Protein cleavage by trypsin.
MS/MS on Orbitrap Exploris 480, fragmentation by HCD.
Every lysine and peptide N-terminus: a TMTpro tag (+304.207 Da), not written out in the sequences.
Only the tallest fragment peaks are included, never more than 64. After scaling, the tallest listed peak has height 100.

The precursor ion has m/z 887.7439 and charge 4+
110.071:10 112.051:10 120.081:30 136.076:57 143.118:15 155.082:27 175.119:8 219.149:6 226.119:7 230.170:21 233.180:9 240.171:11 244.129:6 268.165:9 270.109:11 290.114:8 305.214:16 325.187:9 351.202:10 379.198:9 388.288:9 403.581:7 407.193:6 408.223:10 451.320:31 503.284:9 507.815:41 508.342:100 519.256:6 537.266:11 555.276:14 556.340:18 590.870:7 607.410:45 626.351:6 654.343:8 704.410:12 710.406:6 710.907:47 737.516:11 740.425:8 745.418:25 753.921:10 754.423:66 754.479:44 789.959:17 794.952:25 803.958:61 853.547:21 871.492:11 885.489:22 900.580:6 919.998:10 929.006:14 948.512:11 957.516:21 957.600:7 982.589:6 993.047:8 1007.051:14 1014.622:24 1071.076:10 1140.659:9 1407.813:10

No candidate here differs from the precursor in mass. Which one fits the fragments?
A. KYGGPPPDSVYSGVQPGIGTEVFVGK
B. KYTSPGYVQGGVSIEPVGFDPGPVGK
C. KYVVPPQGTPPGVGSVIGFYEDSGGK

Final answer: A, KYGGPPPDSVYSGVQPGIGTEVFVGK. Matching the b and y ions to the spectrum gives 23 for A, 5 for B and 4 for C.

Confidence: 0.99
Fragment annotation: 451.320 (y1), 508.342 (y2), 607.410 (y3), 754.479 (y4), 853.547 (y5), 982.589 (y6), 1140.659 (y8), 1407.813 (y11), 704.410 (y11 2+), 737.516 (b1), 900.580 (b2), 957.600 (b3), 1014.622 (b4), 507.815 (b4 2+), 556.340 (b5 2+), 710.907 (b8 2+), 754.423 (b9 2+), 803.958 (b10 2+), 885.489 (b11 2+), 929.006 (b12 2+), 957.516 (b13 2+), 1007.051 (b14 2+), 1071.076 (b15 2+), 745.418 (b9-H2O 2+), 794.952 (b10-H2O 2+), 919.998 (b12-H2O 2+), 948.512 (b13-H2O 2+), 155.082 (int. GP), 226.119 (int. QP), 244.129 (int. SGV), 268.165 (int. PGI), 325.187 (int. VQP), 407.193 (int. PPPD), 555.276 (int. PGIGTE), 120.081 (immonium F), 136.076 (immonium Y), 305.214 (whole tag)